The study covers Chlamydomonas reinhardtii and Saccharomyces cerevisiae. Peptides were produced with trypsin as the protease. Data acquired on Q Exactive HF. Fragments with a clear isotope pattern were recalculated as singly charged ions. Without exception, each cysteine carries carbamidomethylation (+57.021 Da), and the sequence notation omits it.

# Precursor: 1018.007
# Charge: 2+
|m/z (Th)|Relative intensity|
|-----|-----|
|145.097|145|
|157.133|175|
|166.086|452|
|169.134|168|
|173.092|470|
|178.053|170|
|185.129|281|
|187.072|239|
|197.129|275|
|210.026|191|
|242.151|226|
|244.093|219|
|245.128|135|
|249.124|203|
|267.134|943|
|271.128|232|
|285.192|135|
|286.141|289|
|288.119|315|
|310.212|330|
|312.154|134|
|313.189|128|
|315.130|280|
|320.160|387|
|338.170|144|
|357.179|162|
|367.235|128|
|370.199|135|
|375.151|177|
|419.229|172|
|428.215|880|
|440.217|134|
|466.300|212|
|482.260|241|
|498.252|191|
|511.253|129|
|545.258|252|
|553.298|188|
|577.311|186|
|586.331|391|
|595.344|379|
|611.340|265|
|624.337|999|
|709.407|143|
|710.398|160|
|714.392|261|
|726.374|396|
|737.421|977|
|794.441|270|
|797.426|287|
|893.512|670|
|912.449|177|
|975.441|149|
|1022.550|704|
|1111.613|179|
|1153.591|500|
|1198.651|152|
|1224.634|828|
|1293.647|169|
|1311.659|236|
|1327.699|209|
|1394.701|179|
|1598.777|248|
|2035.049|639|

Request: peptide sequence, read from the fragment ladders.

Precursor at m/z 1018.007 and 2+, hence neutral mass 2033.999 Da.

y series, read from the C-terminus, beginning at water plus a proton (19.018):
y1 166.086: +147.068 = F
y2 267.134: +101.048 = T
y3 338.170: +71.036 = A
From the end of the y ladder to the whole peptide (MH+): 1696.84 = residues left unassigned

Starting from a proton (1.007), the b series reads from the N-terminus:
b2 185.129: +184.122 = perhaps A + L/I (order unknown)
b3 242.151: +57.022 = G
b4 313.189: +71.038 = A
b5 428.215: +115.026 = D
b7 624.337: +196.122 = perhaps P + V (order unknown)
b8 737.421: +113.084 = L/I
b9 794.441: +57.020 = G
b10 893.512: +99.071 = V
b11 1022.550: +129.038 = E
b12 1153.591: +131.041 = M
b13 1224.634: +71.043 = A
b14 1311.659: +87.025 = S
b(n) 1598.777: +287.118 = perhaps T + W (order unknown)

Between the cleavages of b 1598.777 and y 338.170, by the precursor mass: 99.07 = V

What the steps support is <184.122>GAD<196.122>LGVEMAS<287.118>VATF; they leave the rest open. Leu and Ile weigh the same, so both are written L.

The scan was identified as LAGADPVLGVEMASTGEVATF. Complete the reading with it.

184.122: LA, 184.121 by calculation
196.122: PV, 196.121 by calculation
287.118: TGE, 287.112 by calculation
Peptide mass: 2033.998 Da (calculated).

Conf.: 0.99
Fragment matches: 166.086 is y1, 267.134 is y2, 338.170 is y3, 185.129 is b2, 242.151 is b3, 313.189 is b4, 428.215 is b5, 624.337 is b7, 737.421 is b8, 794.441 is b9, 893.512 is b10, 1022.550 is b11, 1153.591 is b12, 1224.634 is b13, 1311.659 is b14, 1598.777 is b17, 249.124 is y2-18, 320.160 is y3-18, 419.229 is y4-18, 1293.647 is b14-18, 1394.701 is b15-18, 157.133 is a2, 285.192 is a4, 145.097 is AT-28 internal, 169.134 is PV-28 internal, 173.092 is AT internal, 187.072 is AD internal, 197.129 is PV internal, 244.093 is GAD internal, 286.141 is GVE internal, 288.119 is TGE internal, 310.212 is PVL internal, 312.154 is DPV internal, 315.130 is AGAD internal, 357.179 is GEVA internal, 367.235 is PVLG internal, 375.151 is STGE internal, 466.300 is PVLGV internal, 595.344 is PVLGVE internal